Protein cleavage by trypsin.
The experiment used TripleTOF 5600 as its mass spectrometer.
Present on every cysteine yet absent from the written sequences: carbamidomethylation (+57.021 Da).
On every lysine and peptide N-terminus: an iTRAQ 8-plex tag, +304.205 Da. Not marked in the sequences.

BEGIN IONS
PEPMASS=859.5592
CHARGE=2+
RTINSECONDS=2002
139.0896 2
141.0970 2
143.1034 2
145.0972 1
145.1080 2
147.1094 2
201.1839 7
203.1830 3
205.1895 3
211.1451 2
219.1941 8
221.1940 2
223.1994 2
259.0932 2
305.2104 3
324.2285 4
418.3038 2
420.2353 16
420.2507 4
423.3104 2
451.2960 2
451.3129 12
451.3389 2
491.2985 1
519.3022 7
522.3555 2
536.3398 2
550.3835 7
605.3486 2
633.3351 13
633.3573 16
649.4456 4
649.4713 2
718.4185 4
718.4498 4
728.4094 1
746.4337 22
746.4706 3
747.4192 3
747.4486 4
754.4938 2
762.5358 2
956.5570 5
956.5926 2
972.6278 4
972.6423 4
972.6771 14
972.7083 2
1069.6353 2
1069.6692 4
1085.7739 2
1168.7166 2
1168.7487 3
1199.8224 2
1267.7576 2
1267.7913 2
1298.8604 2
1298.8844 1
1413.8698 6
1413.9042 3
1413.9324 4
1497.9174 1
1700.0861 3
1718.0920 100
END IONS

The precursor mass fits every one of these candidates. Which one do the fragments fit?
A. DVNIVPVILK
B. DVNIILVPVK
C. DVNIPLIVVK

C, i.e. DVNIPLIVVK. The b and y ions that match come to 10 for A, 12 for B and 16 for C.

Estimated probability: 99%
Annotation: 305.2104 [cleaved tag], 324.2285 [int IPL], 420.2353 [b1], 451.3129 [y1], 519.3022 [b2], 550.3835 [y2], 605.3486 [a3], 633.3573 [b3], 649.4456 [y3], 746.4337 [b4], 762.5358 [y4], 956.5570 [b6], 972.6771 [y6], 1069.6692 [b7], 1085.7739 [y7], 1168.7166 [b8], 1199.8224 [y8], 1267.7913 [b9], 1298.8604 [y9], 1718.0920 [parent]